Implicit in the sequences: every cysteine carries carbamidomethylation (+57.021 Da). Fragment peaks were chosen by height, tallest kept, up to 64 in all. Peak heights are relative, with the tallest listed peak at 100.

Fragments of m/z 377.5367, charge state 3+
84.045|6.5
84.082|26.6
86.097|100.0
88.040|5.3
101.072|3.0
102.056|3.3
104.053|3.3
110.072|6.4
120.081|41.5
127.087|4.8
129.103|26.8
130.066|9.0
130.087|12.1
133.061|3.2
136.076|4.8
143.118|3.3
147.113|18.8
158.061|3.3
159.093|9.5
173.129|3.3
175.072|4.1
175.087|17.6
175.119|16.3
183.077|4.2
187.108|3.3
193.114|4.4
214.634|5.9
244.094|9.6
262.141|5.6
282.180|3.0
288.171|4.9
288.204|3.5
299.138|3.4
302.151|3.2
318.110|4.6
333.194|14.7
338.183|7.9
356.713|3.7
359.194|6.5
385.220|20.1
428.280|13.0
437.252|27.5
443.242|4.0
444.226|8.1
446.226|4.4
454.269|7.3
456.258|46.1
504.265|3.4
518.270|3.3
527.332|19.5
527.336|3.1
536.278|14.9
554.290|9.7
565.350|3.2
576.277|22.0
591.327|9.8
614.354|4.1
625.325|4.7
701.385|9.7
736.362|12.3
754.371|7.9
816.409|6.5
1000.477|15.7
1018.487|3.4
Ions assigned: 147.11 -> y1 +K; 333.19 -> y2 +W; 576.28 -> y4 +DQ; 385.22 -> b3 +LRD; 193.11 -> b3^2; 456.26 -> b4 +A; 129.10 -> y1-H2O; 130.09 -> y1-NH3; 443.24 -> y3-H2O; 444.23 -> y3-NH3; 127.09 -> b2-NH3^2; 244.09 -> DQ internal; 84.05 -> immonium Q-NH3; 84.08 -> immonium K-NH3; 86.10 -> immonium L/I; 88.04 -> immonium D; 101.07 -> immonium Q; 159.09 -> immonium W
Shortlist:
#1 LRDAVDQWK	very high, 99%
PTMs: none; Monoisotopic mass: 1129.5880 Da; Intensity explained: 49%; Backbone bonds with an ion: 5 of 8; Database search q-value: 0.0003; Order not fixed by the main ion series: L1-D3, D6-Q7

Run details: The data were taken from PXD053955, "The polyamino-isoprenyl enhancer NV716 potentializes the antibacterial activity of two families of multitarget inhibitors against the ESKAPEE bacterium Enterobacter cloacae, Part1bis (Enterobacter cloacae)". Species sampled: Enterobacter cloacae. Digestion of the proteins employed trypsin. Instrument of acquisition: Q Exactive Plus. The peak lists were processed by MaxQuant, which moves fragments of known charge to their 1+ m/z.